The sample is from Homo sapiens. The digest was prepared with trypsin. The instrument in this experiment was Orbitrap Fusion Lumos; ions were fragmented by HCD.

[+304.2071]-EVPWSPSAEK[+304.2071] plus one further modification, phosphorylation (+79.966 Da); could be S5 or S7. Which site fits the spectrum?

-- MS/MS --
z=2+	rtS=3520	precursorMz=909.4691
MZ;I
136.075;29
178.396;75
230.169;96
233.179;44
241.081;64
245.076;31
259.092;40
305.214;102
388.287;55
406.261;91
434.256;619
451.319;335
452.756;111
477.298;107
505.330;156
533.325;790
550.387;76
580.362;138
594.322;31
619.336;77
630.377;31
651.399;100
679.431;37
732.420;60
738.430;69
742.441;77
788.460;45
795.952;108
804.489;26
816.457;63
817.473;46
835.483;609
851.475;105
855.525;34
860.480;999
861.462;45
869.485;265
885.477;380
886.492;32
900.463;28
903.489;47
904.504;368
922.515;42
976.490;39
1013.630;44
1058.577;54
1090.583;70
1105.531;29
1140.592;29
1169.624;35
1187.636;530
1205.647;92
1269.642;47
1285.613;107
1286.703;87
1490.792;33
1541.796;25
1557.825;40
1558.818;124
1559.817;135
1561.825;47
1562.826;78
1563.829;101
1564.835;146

The answer is S5, corresponding to [+304.2071]-EVPWS[+79.9663]PSAEK[+304.2071]. y4 at 738.430 and y5 at 835.483 can be explained by S5 but not by S7.

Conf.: almost certain
Assignments: y1 at 451.319, y2 at 580.362, y3 at 651.399, y4 at 738.430, y5 at 835.483, y8 at 1285.613, b1 at 434.256, b2 at 533.325, b3 at 630.377, b4 at 816.457, y5-H2O at 817.473, y6-H3PO4 at 904.504, y6-H3PO4 2+ at 452.756, y7-H3PO4 at 1090.583, y8-H3PO4 at 1187.636, y8-H3PO4 2+ at 594.322, y9-H3PO4 at 1286.703, b5-H3PO4 at 885.477, b8-H3PO4 at 1140.592, b9-H3PO4 at 1269.642, a1 at 406.261, a2 at 505.330, a4 at 788.460, prec-H3PO4 2+ at 860.480, prec-H2O 2+ at 900.463, cleaved tag at 305.214